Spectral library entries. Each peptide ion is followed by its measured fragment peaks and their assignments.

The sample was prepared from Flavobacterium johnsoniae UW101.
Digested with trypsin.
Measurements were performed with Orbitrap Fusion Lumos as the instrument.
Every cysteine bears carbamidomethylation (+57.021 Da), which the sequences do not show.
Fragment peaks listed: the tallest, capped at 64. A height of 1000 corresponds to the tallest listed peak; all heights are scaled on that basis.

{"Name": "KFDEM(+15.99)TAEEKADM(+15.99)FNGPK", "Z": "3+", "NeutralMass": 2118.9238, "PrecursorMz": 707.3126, "MZ": [226.154,231.148,240.134,244.165,276.171,301.187,355.196,391.196,392.114,392.144,398.203,415.230,512.248,562.297,567.763,577.271,645.334,658.976,664.650,674.306,680.305,680.976,685.982,701.640,709.333,718.821,727.330,727.834,736.854,760.361,768.323,768.857,769.349,775.360,776.369,801.369,824.361,831.397,833.385,833.872,839.357,850.385,858.888,865.373,882.375,890.886,895.396,904.401,922.884,923.398,932.423,932.923,956.416,959.492,964.419,968.400,996.419,1023.489,1033.445,1088.532,1097.443,1152.532,1217.575,1281.579], "intensity": [131,167,450,319,103,456,87,165,95,105,92,163,118,199,95,86,240,115,254,138,248,302,600,130,270,87,110,155,107,544,170,98,203,91,92,153,355,1000,147,163,203,86,238,100,96,472,816,138,260,175,207,321,188,325,515,289,235,282,224,159,260,225,144,141], "label": ["y2-H2O","","","y2","b2","y3","","b3","internal DEM(+15.99)","internal FDE","y4-NH3","y4","y9 2+","y5","y10-H2O 2+","","y6-CH4SO","","","","","","precursor-CH4SO 3+","precursor-NH3 3+","y6","y13-NH3 2+","y13 2+","y13 2+ iso1","","y7-CH4SO","b6","","","b7-CH4SO","b7-CH4SO iso1","","y7","y8-CH4SO","","","b7","","","y15 2+","","y16-CH4SO 2+","y8","b8-CH4SO","y16 2+","","","","","y9-CH4SO","y17-CH4SO 2+","b8","y17 2+","y9","b9-CH4SO","y10-CH4SO","b9","y10","y11-CH4SO","y11"]}
Certainty: confident

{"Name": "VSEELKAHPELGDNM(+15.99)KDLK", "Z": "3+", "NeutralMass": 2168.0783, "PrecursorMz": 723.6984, "MZ": [159.112,169.096,187.107,199.107,209.103,217.081,227.102,242.185,259.092,260.196,298.139,337.198,346.124,375.223,445.192,512.236,560.783,567.791,606.316,607.318,638.313,640.333,669.343,690.675,696.696,700.396,702.365,702.701,707.346,739.394,742.362,757.407,764.394,767.402,795.397,806.409,806.909,830.958,831.454,854.441,862.404,862.953,863.453,866.470,872.448,873.917,894.465,927.471,936.443,952.438,955.446,955.952,959.992,982.983,985.528,991.994,992.495,1003.510,1016.431,1035.510,1049.527,1178.568,1211.625,1275.620], "intensity": [416,159,442,219,170,274,345,168,135,1000,234,146,409,252,156,151,281,147,190,192,756,199,258,465,147,154,199,314,138,207,161,350,281,146,416,238,321,182,218,141,136,250,319,505,250,141,863,285,549,179,208,275,236,214,313,221,348,355,184,647,508,192,587,774], "label": ["a2","b2-H2O","b2","internal PE-CO","internal AH","internal SE","internal PE","y2-H2O","internal EE","y2","b3-H2O","internal KAH","internal SEE","y3","b4","internal PELGD","b10 2+","","y11-CH4SO 2+","","y11 2+","","b6-NH3","y18 3+","","y6-CH4SO","precursor-CH4SO 3+","precursor-CH4SO 3+ iso1","","b7-H2O","y13 2+","b7","y6","","","y14 2+","y14 2+ iso1","","","y15-NH3 2+","","y15 2+","y15 2+ iso1","a8","y8-CH4SO","","b8","y16 2+","y8","","b17 2+","b17 2+ iso1","y17-CH4SO 2+","y17-H2O 2+","y9-CH4SO","y17 2+","y17 2+ iso1","y18-CH4SO 2+","","y18 2+","y9","y10","y11-CH4SO","y11"]}
Certainty: confident

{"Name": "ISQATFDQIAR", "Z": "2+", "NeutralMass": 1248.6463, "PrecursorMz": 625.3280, "MZ": [114.877,119.795,120.080,126.605,129.102,129.906,133.040,142.270,143.337,160.763,171.469,201.123,216.098,219.115,283.836,303.583,311.171,315.177,321.028,487.300,566.205,602.326,619.332,749.391,850.441,921.478,940.112,1032.519,1136.573,1241.819], "intensity": [117,122,253,147,205,134,171,140,149,170,183,191,240,187,211,190,375,234,196,302,226,284,232,557,745,1000,245,225,353,235], "label": ["","","F immonium","","","","","","","","","b2","internal SQ","","","","b3-H2O","","","y4","","y5","","y6","y7","y8","","y9-NH3","y10",""]}
Certainty: confident